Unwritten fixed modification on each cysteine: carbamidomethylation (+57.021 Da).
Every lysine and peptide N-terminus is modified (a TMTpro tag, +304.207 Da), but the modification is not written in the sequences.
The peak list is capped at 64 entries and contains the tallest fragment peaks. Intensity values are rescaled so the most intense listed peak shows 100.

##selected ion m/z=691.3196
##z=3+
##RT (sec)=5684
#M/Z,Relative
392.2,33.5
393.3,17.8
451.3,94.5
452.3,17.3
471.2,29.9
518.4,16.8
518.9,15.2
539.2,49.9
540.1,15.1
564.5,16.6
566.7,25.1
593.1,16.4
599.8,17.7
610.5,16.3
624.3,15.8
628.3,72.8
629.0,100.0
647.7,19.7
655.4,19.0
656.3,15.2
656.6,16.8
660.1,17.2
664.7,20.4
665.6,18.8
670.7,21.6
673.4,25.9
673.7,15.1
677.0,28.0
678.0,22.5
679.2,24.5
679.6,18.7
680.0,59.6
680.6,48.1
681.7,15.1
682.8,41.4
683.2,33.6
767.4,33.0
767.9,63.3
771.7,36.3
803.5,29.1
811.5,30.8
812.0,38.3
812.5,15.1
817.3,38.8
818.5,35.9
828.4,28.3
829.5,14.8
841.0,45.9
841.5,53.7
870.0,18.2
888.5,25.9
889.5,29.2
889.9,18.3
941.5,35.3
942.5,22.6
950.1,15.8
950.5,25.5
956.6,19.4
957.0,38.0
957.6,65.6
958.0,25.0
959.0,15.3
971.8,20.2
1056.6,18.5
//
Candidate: DGFFGLDQADYFGCR (very likely)
Mods: only the fixed ones | Calculated monoisotopic mass: 2070.9430 Da | Error: -2.9 ppm | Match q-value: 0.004 | Source protein: Laminin subunit alpha-5 (LAMA5, O15230) | Species: Homo sapiens
Explained peaks:
392.2 y3
539.2 y4
540.1 y4 13C
624.3 b3
628.3 b9^2
677.0 b10-18^2
767.4 b11^2
817.3 y6
828.4 b5
829.5 b5 13C
841.0 b12^2
888.5 y7
941.5 b6
942.5 b6 13C
1056.6 b7

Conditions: The sample derives from Homo sapiens. OOPS (AGPC phase partition) interfaces and inputs solubilised in RapiGest, reduced, alkylated, trypsin digested, TMTpro labelled, high-pH reverse-phase fractionated; nano-LC C18 on Orbitrap Eclipse, DDA with TMT MS2/MS3. The sample: material: cultured cells; extract: OOPS interface (RNA-bound proteins); mixed conditions: mesothelioma patient-derived cell lines 7T, 8T, 13T and healthy primary control cells. Cleaved with trypsin. Note that fragmentation was by CID. MS2 resolution: low (0.5 m/z tolerance).